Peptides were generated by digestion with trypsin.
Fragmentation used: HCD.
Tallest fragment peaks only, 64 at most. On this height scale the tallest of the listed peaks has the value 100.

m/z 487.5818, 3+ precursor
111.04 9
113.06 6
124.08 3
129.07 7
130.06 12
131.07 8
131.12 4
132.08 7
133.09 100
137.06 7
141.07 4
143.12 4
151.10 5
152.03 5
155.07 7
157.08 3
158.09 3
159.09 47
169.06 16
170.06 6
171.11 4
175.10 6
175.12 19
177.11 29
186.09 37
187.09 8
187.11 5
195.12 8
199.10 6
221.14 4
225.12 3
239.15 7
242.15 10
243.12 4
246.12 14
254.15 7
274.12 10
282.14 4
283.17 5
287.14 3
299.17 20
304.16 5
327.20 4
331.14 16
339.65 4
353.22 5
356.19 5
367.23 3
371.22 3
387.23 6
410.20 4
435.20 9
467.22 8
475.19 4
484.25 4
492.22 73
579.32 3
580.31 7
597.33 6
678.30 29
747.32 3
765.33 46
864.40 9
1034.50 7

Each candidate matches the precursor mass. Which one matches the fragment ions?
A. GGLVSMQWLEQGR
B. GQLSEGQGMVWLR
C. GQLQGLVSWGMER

(C)
b and y ions that find a matching peak: 2 for A, 3 for B and 13 for C.

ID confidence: firm
Identified fragments:
175.12: y1+
304.16: y2+
435.20: y3+
492.22: y4+
678.30: y5+
339.65: y5++
765.33: y6+
864.40: y7+
1034.50: y9+
186.09: b2+
299.17: b3+
484.25: b5+
597.33: b6+
287.14: y2-NH3+
475.19: y4-NH3+
331.14: y5-NH3++
747.32: y6-H2O+
169.06: b2-NH3+
282.14: b3-NH3+
410.20: b4-NH3+
467.22: b5-NH3+
579.32: b6-H2O+
580.31: b6-NH3+
158.09: a2+
143.12: int(GL-CO)
171.11: int(GL)
187.11: int(VS)
242.15: int(QL)
246.12: int(SW-CO)
274.12: int(SW)
159.09: immonium W